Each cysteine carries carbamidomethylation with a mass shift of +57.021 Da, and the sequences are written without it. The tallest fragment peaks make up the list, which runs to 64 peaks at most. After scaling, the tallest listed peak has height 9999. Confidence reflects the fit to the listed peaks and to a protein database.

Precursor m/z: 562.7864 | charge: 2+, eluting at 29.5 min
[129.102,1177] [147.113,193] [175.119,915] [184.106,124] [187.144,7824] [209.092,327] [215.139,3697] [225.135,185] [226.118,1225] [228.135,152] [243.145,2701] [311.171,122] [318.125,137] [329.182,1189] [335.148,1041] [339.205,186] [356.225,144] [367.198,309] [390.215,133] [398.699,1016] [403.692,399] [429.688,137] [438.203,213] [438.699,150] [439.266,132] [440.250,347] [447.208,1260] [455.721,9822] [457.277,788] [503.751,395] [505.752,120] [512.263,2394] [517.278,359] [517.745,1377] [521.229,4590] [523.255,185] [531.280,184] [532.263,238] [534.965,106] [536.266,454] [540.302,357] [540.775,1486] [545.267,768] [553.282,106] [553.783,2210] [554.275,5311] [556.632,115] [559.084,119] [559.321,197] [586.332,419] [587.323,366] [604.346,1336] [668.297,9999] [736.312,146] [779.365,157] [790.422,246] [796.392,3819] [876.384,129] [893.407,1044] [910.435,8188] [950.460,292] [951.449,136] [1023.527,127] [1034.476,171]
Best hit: TLNKFWCR (confidence 99%)
Mods: only the fixed ones; Chemical formula: C51H77N15O12S; Intensity explained: 86%; Bond coverage: 7 of 7; Stretches of unproven order: none
Fragment ions:
- 668.297: y4
- 455.721: y6^2+
- 910.435: y6
- 187.144: a2
- 554.275: parent-17^2+
- 521.229: y3
- 796.392: y5
- 215.139: b2
- 243.145: NK internal
- 512.263: y7^2+
- 553.783: parent-18^2+
- 604.346: b5
- 447.208: y6-17^2+
- 329.182: b3
- 893.407: y6-17
- 335.148: y2
- 398.699: y5^2+
- 175.119: y1
- 457.277: b4
- 586.332: b5-18
- 503.751: y7-17^2+
- 587.323: b5-17
- 440.250: b4-17
- 950.460: b7
- 790.422: b6
- 779.365: y5-17
- 228.135: LN internal
- 318.125: y2-17
- 390.215: NKF internal
- 439.266: b4-18
- 1023.527: y7
- 311.171: b3-18

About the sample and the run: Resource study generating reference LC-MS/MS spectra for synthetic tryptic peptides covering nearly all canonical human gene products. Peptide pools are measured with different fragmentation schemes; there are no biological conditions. Conditions of this sample: run type: standard. Fragmentation = HCD. The sample consists of synthetic peptides.